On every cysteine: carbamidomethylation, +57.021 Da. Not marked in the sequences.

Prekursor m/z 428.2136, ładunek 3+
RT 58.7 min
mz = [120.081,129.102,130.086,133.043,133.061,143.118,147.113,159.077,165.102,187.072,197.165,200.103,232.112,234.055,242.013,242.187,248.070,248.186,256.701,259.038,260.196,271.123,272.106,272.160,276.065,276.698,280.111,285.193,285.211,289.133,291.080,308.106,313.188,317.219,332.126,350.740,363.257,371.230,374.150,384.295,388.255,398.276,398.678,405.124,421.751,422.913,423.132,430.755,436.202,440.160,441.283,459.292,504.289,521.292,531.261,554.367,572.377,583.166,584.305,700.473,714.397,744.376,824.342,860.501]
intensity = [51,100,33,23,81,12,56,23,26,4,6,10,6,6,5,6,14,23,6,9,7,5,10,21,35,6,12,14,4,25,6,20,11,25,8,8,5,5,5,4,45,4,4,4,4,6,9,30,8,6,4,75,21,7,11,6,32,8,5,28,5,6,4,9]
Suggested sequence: DCFCKIAAGIK 99%
PTMs: only the fixed ones | Molecular formula: C55H91N15O16S2 | Bonds covered: 10 of 10 | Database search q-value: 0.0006 | Observed mass: 1281.619 Da | Cleavage: one end was not made by the enzyme
Matched peaks: 120.081 = immonium F | 129.102 = y1-H2O | 130.086 = y1-NH3 | 133.043 = immonium C(cam) | 147.113 = y1 | 200.103 = int AAG | 242.187 = y2-H2O | 248.070 = a2 | 260.196 = y2 | 276.065 = b2 | 280.111 = int CF-CO | 289.133 = int CK | 308.106 = int CF | 313.188 = int IAAG | 317.219 = y3 | 350.740 = y7(2+) | 371.230 = y4-NH3 | 388.255 = y4 | 405.124 = b3-H2O | 423.132 = b3 | 430.755 = y8(2+) | 436.202 = int FCK | 459.292 = y5 | 504.289 = y9(2+) | 572.377 = y6 | 583.166 = b4 | 584.305 = y10(2+) | 700.473 = y7 | 824.342 = b6 | 860.501 = y8

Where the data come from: Digestion: Asp-N. Fragmentation by HCD; spectra measured on Orbitrap Exploris 480.